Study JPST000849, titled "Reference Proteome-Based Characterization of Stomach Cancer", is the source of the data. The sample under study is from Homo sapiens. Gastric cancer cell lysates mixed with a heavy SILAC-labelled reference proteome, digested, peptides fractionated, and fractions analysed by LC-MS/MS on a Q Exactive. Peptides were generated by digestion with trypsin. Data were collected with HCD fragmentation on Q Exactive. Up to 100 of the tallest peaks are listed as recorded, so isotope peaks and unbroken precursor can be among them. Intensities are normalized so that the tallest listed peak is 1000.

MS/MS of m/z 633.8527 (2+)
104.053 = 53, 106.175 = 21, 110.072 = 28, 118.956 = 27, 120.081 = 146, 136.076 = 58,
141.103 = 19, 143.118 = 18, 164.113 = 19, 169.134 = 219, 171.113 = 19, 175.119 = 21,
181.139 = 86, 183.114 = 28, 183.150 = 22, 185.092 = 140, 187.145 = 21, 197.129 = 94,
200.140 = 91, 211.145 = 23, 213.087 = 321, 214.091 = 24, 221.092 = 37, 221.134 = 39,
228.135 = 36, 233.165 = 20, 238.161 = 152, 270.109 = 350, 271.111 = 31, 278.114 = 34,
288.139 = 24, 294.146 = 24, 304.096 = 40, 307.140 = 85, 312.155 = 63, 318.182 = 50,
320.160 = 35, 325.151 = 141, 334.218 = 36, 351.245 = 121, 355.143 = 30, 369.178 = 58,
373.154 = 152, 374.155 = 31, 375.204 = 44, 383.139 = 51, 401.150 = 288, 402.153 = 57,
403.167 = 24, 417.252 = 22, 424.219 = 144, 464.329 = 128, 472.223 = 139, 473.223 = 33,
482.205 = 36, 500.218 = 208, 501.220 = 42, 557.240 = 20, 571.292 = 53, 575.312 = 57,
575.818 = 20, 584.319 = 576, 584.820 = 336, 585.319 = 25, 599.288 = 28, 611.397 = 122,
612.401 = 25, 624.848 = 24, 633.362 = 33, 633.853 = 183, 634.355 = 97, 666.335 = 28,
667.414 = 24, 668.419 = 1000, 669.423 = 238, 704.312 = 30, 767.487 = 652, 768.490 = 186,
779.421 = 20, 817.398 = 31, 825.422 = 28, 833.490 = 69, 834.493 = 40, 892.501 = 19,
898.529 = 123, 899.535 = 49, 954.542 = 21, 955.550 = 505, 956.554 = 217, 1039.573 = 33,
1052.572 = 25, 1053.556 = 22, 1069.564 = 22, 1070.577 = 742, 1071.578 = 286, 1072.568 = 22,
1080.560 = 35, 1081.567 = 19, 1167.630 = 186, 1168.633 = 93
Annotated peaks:
181.139	y1 +R[Label:13C(6)]
238.161	y2 +G
351.245	y3 +I
464.329	y4 +I
611.397	y5 +F
668.419	y6 +G
767.487	y7 +V
898.529	y8 +M
955.550	y9 +G
1070.577	y10 +D
1167.630	y11 +P
584.319	y11++
197.129	b2 +VP
312.155	b3 +D
369.178	b4 +G
500.218	b5 +M
599.288	b6 +V
164.113	y1-NH3
221.134	y2-NH3
334.218	y3-NH3
1052.572	y10-H2O
1053.556	y10-NH3
575.312	y11-H2O++
294.146	b3-H2O
482.205	b5-H2O
169.134	a2
472.223	a5
571.292	a6
624.848	prec-H2O++
633.853	prec++
143.118	int IG-CO
171.113	int IG
185.092	int PD-CO
213.087	int PD
270.109	int PDG
288.139	int GMV
304.096	int DGM
318.182	int GFI
401.150	int PDGM
403.167	int DGMV
417.252	int VGFI
557.240	int PDGMVG
104.053	immonium M
120.081	immonium F
214.091	int PD isotope
271.111	int PDG isotope
402.153	int PDGM isotope
473.223	a5 isotope
501.220	b5 isotope
575.818	y11-H2O++ isotope
584.820	y11++ isotope
585.319	y11++ 2nd isotope
612.401	y5 isotope
634.355	prec++ isotope
669.423	y6 isotope
768.490	y7 isotope
899.535	y8 isotope
956.554	y9 isotope
1071.578	y10 isotope
1168.633	y11 isotope
What it could be:
1. VPDGMVGFIIGR[Label:13C(6)]	confident, 99%
Formula: C51[13C]6H93N15O15S; Precursor error: +0.9 ppm; Bond coverage: 11 of 11; Protein: Far upstream element-binding protein 1 (FUBP1, Q96AE4); Location: 107-118; Species: Homo sapiens; Stretches of unproven order: none